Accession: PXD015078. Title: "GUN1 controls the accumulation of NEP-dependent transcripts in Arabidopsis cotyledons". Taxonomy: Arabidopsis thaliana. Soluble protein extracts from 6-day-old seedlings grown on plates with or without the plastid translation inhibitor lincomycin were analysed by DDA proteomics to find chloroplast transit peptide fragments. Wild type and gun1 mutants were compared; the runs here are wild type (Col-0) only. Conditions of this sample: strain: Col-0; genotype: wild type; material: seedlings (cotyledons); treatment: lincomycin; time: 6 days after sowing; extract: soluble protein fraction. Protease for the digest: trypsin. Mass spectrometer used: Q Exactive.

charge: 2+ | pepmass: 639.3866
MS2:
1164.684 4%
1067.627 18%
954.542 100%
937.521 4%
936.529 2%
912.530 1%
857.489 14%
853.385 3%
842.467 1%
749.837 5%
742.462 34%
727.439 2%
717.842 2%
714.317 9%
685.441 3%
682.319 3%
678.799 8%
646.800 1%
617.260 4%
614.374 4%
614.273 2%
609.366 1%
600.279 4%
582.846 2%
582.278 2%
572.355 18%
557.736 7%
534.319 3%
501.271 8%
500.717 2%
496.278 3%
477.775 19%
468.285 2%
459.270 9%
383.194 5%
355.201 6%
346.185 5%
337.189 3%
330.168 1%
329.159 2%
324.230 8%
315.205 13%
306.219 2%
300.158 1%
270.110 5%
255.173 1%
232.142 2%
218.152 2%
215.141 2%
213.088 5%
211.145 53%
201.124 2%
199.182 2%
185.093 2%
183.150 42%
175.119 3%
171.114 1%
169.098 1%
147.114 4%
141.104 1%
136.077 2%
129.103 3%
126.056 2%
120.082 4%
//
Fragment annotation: y1 +R (175.119) | y2 +G (232.142) | y3 +N (346.185) | y4 +I (459.270) | y5 +L (572.355) | y6 +I (685.441) | y7 +G (742.462) | y8 +D (857.489) | y9 +P (954.542) | y9++ (477.775) | y10 +L (1067.627) | y10++ (534.319) | y11 +P (1164.684) | y11++ (582.846) | b2 +LP (211.145) | b3 +L (324.230) | y3-NH3 (329.159) | y9-H2O (936.529) | y9-NH3 (937.521) | b3-H2O (306.219) | a2 (183.150) | int. GI (171.114) | int. PD-CO (185.093) | int. PD (213.088) | int. PDG (270.110) | int. LPDG (383.194) | int. PDGIL (496.278) | int. PDGILI (609.366)
Candidates, best first:
1) LPLPDGILINGR	confident, 99%
Modifications: none
Calculated mass: 1276.7503 Da
Observed mass: 1276.759 Da
Order not shown by the fragments: none